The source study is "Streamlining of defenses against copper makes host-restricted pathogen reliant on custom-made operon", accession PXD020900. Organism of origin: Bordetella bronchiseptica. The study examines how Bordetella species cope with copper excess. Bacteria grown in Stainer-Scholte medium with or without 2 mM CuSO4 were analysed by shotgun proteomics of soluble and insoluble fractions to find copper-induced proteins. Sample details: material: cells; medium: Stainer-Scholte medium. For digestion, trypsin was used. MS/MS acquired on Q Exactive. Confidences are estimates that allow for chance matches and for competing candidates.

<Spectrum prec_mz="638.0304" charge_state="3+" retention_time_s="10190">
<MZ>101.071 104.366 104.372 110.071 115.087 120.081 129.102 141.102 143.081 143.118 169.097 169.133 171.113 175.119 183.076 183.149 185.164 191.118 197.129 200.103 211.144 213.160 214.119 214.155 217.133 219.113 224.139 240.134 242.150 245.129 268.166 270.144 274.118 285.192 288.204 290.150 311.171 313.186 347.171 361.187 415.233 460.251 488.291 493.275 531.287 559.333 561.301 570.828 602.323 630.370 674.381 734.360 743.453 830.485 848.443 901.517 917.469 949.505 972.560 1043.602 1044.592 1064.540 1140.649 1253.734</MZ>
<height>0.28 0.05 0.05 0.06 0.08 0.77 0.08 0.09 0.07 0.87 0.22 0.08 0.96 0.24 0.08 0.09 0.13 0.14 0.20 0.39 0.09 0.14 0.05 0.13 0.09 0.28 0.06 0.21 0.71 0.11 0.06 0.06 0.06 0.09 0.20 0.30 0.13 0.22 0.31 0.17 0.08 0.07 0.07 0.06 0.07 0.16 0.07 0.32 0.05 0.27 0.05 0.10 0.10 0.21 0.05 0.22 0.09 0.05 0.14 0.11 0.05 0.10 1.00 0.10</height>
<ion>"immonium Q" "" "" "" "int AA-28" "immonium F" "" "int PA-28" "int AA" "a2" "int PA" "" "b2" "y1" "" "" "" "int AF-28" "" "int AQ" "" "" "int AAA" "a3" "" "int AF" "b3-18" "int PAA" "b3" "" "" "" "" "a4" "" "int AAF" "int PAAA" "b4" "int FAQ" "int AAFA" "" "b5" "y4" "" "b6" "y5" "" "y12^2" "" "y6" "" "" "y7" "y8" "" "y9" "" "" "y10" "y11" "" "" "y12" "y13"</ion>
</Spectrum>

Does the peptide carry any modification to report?
The answer is no.

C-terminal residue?
Arginine (R).

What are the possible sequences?
AVAAFAQLPAAASLAAANKR
Certainty: 99%
Probable co-eluting peptide: IPFDQIGTDLR, 2+, precursor 637.84. Ions: 211.144 b2, 288.204 y2, 561.301 y5, 674.381 y6, 917.469 y8, 1064.540 y9